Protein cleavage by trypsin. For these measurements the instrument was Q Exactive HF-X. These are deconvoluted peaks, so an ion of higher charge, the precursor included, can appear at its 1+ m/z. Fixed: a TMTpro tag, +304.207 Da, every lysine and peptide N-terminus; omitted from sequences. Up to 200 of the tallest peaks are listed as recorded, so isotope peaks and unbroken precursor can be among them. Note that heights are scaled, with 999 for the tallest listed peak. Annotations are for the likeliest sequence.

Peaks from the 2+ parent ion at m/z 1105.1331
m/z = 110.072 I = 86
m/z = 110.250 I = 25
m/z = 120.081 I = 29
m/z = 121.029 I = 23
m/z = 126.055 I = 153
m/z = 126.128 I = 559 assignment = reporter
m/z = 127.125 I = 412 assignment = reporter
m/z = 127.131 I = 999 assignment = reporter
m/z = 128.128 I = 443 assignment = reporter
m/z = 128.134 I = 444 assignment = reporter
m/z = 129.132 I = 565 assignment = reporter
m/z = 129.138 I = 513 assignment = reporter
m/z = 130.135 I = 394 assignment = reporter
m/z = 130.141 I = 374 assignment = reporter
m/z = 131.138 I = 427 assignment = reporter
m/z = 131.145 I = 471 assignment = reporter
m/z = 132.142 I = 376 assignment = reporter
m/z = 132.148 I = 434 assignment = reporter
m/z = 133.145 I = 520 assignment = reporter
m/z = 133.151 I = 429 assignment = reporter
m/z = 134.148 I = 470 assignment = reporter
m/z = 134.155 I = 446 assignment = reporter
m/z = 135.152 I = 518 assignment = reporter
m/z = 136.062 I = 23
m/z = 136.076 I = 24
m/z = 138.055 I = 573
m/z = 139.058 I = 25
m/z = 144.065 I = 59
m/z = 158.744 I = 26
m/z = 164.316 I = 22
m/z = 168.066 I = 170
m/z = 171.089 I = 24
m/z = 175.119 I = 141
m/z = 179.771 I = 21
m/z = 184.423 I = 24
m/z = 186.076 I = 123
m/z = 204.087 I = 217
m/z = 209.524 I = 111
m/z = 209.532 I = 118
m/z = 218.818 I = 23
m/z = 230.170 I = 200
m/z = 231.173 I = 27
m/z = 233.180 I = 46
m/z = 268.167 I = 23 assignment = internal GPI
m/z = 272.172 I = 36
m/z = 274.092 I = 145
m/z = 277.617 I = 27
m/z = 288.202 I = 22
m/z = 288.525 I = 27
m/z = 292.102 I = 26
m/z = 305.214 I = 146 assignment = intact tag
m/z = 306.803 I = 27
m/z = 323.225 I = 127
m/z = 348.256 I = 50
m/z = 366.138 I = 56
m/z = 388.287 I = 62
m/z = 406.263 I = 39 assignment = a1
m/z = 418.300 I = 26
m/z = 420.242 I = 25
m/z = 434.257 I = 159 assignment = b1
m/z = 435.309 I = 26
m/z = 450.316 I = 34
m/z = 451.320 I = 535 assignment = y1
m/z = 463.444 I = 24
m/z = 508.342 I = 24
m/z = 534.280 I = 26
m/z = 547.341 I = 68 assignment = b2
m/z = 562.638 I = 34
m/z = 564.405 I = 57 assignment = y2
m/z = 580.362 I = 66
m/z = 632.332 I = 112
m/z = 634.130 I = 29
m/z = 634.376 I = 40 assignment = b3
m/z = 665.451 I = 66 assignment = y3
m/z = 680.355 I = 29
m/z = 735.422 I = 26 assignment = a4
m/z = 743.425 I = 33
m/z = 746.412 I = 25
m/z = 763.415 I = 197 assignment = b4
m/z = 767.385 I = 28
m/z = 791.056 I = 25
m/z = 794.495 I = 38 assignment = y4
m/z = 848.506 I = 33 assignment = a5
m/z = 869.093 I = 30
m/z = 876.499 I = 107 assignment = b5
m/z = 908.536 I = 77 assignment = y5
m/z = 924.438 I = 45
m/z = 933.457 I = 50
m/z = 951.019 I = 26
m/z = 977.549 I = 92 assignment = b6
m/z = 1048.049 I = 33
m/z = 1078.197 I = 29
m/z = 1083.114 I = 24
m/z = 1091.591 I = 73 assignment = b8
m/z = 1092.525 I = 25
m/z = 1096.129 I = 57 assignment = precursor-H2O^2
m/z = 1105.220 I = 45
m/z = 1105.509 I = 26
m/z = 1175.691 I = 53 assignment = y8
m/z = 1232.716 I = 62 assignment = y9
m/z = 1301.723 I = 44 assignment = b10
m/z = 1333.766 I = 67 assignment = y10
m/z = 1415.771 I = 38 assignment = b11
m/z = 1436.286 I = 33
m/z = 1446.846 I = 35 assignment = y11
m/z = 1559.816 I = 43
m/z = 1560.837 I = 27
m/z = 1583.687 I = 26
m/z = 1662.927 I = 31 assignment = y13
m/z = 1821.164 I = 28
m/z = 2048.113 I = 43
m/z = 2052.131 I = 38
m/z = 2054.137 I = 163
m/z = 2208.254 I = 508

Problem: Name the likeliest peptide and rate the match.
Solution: EISEITGGPINETLK - secure

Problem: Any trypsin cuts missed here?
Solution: Zero missed sites.

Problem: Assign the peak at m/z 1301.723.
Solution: That peak, m/z 1301.723, is b10: the first 10 residues (EISEITGGPI), charge 1+.

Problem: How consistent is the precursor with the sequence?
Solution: The mass error is +0.8 ppm, as the calculated m/z is 1105.1322.

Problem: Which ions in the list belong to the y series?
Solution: y1, y2, y3, y4, y5, y8, y9, y10, y11 and y13.